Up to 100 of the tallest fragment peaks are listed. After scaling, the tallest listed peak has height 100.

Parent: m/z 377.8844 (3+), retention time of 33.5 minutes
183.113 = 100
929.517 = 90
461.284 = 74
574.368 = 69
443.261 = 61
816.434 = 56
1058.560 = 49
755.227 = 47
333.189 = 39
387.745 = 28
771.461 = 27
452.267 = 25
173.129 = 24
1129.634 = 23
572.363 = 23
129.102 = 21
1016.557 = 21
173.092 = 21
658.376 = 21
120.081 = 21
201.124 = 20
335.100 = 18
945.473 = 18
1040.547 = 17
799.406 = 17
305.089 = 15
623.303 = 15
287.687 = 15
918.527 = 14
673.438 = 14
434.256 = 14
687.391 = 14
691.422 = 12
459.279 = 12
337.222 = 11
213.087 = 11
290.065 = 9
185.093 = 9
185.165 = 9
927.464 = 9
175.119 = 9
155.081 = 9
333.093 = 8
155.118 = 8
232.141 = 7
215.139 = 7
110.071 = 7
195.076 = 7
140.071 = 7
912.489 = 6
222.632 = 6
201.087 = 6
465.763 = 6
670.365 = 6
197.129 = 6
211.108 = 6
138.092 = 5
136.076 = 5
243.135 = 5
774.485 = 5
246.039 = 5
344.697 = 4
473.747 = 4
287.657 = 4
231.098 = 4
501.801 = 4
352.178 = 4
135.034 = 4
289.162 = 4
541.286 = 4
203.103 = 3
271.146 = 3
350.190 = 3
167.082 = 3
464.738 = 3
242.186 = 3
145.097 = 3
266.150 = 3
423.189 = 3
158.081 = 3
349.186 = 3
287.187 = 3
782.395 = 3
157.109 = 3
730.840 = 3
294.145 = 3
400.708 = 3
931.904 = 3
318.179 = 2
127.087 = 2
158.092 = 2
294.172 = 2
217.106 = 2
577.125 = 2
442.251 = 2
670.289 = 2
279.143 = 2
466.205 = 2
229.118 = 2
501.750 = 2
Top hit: EVETVIKTGR
How sure: 99%
PTMs: none
Elemental formula: C48H86N14O17
Calculated monoisotopic mass: 1130.6295 Da
Precursor error: +1.6 ppm
Cleavages seen: 9 of 9
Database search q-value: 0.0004
Taxon: Homo sapiens
Neutral mass: 1130.631 Da
Fragment assignments: y1-18 157.109, y1-17 158.092, y1 175.119, a2 201.124, b2-18 211.108, y4-17^2 222.632, b2 229.118, y2 232.141, y5^2 287.687, y3 333.189, y6^2 337.222, y7^2 387.745, y8-18^2 443.261, y8^2 452.267, y4 461.284, y9^2 501.801, y5 574.368, y6 673.438, y7 774.485

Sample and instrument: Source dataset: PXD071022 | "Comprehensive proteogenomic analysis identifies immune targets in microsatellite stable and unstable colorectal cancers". The biological material was derived from Homo sapiens. Experimental condition: material: primary tumor tissue (colon); clinical group: colorectal adenocarcinoma; extract: HLA class I peptides (W6/32 immunoprecipitation). The samples were not digested with a protease. MS used: Orbitrap Ascend.